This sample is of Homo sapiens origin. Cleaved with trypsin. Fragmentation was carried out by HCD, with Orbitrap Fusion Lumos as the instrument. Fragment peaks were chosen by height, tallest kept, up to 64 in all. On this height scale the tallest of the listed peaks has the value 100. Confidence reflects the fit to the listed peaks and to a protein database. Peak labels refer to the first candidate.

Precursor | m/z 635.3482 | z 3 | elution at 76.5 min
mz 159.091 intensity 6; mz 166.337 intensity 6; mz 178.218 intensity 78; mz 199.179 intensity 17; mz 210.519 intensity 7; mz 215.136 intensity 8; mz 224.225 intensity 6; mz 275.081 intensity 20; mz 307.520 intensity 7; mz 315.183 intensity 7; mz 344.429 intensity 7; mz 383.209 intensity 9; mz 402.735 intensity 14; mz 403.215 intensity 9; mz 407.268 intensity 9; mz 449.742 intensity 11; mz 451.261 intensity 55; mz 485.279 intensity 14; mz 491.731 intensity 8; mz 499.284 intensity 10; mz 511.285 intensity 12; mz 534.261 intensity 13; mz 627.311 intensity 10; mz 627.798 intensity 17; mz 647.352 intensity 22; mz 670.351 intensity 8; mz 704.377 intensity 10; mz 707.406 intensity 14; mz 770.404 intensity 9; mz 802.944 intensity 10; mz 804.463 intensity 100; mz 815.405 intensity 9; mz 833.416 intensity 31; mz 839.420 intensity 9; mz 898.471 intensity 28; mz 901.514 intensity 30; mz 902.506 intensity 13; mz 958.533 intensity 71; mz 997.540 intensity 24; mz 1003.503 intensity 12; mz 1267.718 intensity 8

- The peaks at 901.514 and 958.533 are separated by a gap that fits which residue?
  The match is glycine (G): gap 57.019, residue mass 57.021.

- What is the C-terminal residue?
  K (lysine).

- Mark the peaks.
  407.27 [y3 +IFK]; 707.41 [y7]; 804.46 [y8 +P]; 402.74 [y8++]; 901.51 [y9 +P]; 451.26 [y9++]; 958.53 [y10 +G]; 802.94 [y14++]; 670.35 [b5]; 833.42 [b6 +Y]; 815.41 [b6-H2O]; 511.29 [int PSAAAI]; 647.35 [int IK(+114.04)QY]

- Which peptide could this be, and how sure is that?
  ADIK(+114.04)QYIGPPSAAAIFK (99%)

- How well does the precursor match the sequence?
  +1.3 ppm, based on a calculated m/z of 635.3474.

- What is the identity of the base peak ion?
  The peak at m/z 804.463 belongs to y8, i.e. the last 8 residues (PSAAAIFK), charge 1+.

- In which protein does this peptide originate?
  Pachytene checkpoint protein 2 homolog (TRIP13, Q15645), residues 313 to 329.